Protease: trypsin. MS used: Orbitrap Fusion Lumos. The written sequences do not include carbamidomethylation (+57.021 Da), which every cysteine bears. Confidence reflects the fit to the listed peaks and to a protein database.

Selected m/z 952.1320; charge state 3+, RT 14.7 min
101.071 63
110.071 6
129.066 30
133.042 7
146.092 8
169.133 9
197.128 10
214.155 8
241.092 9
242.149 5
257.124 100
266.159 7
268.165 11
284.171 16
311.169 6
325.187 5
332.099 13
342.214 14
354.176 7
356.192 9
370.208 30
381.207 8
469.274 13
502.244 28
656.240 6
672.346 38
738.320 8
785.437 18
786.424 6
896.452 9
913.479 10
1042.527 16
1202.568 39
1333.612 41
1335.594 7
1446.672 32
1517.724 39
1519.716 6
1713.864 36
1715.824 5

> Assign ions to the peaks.
101.071: a2; 110.071: immonium H; 129.066: b2; 133.042: immonium C(cam); 169.133: int PV-CO; 197.128: int PV; 214.155: int QI-CO; 242.149: int QI; 257.124: b3; 266.159: y2-H2O; 268.165: int PVA; 284.171: y2; 311.169: int NPV; 332.099: int NGC; 342.214: a4; 370.208: b4; 469.274: b5; 502.244: y4; 672.346: y6; 785.437: y7; 896.452: y8-NH3; 913.479: y8; 1042.527: y9; 1202.568: y10; 1333.612: y11; 1446.672: y12; 1517.724: y13; 1713.864: y15

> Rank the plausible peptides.
GAQIVNGCINNPVALMCEQLGISMHK
Estimated confidence: 0.99